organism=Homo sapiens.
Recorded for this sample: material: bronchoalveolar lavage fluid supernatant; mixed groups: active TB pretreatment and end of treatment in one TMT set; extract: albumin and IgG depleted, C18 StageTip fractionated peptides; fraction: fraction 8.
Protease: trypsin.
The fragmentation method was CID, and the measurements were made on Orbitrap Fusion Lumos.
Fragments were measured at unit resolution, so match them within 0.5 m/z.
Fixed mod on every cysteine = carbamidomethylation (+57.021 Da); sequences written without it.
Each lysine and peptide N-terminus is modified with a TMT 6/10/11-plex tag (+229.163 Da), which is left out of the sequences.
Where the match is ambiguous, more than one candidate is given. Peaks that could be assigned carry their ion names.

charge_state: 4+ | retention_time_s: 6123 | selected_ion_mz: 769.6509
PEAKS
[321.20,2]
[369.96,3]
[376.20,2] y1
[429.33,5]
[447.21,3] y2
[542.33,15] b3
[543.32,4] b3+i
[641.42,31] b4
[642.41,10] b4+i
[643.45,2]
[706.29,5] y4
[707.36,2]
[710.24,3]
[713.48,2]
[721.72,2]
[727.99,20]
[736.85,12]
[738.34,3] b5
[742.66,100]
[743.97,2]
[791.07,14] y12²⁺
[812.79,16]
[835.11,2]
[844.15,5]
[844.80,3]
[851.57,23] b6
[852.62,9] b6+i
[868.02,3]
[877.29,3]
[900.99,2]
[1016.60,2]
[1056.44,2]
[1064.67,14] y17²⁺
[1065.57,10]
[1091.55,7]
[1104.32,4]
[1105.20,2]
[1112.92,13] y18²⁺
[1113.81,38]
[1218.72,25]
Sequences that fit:
1. AQLVPLPPSTYVEFTVSGTDCVAK + a calcium ion in place of two protons (+37.947 Da) (site open) (0.40)
2. none of these (0.60)
Neutral mass: 3074.574 Da